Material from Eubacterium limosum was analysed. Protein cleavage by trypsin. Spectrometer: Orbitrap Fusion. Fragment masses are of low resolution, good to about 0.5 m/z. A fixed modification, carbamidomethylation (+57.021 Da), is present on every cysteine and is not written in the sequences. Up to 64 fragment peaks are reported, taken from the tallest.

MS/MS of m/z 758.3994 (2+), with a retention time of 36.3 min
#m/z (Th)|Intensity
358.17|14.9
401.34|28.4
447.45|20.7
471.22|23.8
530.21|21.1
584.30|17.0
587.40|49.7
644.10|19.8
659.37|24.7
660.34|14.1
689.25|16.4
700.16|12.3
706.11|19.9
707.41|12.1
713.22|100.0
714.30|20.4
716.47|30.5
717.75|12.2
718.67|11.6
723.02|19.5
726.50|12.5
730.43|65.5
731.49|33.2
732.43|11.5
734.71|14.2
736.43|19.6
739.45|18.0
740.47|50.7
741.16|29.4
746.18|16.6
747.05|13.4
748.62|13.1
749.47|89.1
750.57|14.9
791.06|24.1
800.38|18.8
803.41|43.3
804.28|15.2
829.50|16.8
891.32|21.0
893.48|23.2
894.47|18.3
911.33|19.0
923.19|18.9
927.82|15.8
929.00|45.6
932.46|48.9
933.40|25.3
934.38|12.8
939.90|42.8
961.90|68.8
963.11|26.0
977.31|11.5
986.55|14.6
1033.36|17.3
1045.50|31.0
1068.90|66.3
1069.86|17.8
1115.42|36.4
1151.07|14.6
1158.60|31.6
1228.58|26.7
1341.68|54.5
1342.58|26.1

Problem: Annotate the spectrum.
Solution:
401.34  y3
530.21  y4
587.40  y5
716.47  y6
803.41  y7
932.46  y8
1045.50  y9
1158.60  y10
358.17  b3
471.22  b4
584.30  b5
713.22  b6
800.38  b7
986.55  b9
1115.42  b10
1228.58  b11
1341.68  b12
911.33  b8-H2O
749.47  precursor-H2O++
714.30  b6 iso1
804.28  y7 iso1
933.40  y8 iso1
1342.58  b12 iso1

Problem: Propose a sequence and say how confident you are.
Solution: DLELLESEGELLR
Confidence in the match: high

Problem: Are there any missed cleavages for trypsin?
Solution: No missed sites.

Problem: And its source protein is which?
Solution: DeoR/GlpR family DNA-binding transcription regulator (B2M23_18280, A0AAC9QX64), residues 38 to 50 (shared; other genes: 1).

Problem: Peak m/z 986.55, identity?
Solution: m/z 986.55: b9, the first 9 residues (DLELLESEG), charge 1+.